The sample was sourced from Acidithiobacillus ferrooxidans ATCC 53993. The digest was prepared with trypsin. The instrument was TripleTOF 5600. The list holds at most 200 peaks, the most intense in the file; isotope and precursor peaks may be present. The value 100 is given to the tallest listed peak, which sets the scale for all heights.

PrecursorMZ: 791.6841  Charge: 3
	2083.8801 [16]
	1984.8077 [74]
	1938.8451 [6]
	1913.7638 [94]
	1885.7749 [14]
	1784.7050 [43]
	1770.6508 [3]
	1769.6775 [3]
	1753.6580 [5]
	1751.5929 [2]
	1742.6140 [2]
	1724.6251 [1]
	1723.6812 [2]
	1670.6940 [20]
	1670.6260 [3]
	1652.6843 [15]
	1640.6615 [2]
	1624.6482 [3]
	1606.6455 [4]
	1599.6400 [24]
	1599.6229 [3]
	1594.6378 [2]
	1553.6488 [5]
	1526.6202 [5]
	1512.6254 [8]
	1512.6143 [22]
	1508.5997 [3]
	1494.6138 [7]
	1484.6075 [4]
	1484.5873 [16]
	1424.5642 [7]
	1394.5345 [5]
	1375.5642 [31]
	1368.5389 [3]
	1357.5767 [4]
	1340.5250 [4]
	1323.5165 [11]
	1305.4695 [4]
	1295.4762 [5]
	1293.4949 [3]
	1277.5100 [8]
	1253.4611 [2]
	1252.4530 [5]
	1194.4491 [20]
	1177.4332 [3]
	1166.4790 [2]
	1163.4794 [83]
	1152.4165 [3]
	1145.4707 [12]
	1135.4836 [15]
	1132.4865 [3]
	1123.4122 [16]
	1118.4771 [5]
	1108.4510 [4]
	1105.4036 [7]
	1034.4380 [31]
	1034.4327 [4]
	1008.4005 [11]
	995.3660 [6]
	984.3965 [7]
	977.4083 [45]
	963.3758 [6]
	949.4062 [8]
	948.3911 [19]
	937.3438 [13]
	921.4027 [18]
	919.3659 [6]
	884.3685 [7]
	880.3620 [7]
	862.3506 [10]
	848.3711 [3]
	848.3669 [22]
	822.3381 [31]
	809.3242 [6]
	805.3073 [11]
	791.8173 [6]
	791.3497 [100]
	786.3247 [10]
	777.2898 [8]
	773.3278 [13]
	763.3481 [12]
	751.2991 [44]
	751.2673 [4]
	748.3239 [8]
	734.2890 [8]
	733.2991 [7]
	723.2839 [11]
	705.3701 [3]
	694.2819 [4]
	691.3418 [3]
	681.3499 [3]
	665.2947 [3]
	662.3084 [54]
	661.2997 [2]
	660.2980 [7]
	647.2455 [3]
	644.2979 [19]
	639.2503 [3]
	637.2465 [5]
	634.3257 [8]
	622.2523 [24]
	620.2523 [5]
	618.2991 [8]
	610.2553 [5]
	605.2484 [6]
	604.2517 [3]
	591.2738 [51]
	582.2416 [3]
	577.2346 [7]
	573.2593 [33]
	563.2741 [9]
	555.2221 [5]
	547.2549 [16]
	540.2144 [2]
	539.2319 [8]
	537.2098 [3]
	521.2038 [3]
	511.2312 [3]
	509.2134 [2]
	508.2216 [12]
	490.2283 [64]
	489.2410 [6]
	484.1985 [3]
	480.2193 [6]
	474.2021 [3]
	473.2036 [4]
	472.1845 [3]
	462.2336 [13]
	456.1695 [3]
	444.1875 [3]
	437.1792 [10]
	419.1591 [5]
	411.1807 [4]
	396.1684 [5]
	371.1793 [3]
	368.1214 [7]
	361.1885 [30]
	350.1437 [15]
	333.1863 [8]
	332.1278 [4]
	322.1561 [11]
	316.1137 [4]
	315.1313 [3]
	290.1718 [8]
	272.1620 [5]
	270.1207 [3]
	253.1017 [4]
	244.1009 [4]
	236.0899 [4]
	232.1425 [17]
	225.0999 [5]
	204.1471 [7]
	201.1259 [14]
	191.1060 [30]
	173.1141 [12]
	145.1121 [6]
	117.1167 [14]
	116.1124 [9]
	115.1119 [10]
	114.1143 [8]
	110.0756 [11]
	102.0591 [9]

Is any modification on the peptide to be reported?
Yes, the peptide carries an iTRAQ 4-plex tag on the N-terminus.

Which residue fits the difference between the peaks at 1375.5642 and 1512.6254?
The spacing comes out at 137.0612. That corresponds to histidine (H), residue mass 137.0589.

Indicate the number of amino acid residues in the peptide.
It contains 22 residues.

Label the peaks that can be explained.
191.1060,y2
290.1718,y3
763.3481,y15^2
232.1425,b1
361.1885,b2
490.2283,b3
591.2738,b4
662.3084,b5
848.3669,b7
977.4083,b8
1034.4380,b9
1163.4794,b10
1375.5642,b12
1512.6254,b13
1599.6400,b14
1670.6940,b15
1784.7050,b16
1913.7638,b17
1984.8077,b18
2083.8801,b19
272.1620,y3-H2O
573.2593,b4-H2O
644.2979,b5-H2O
773.3278,b6-H2O
1145.4707,b10-H2O
1357.5767,b12-H2O
1494.6138,b13-H2O
1652.6843,b15-H2O
884.3685,b16-NH3^2
948.3911,b17-H2O^2
984.3965,b18-NH3^2
204.1471,a1
333.1863,a2
462.2336,a3
1135.4836,a10
1885.7749,a17
225.0999,internal-HS
315.1313,internal-ANE
316.1137,internal-EGE
350.1437,internal-PDH
437.1792,internal-PDHS
114.1143,tag reporter
115.1119,tag reporter
116.1124,tag reporter
117.1167,tag reporter

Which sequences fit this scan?
(itraq4)-SEETAEGEGEPDHSANEAVVTA
Match confidence: 99%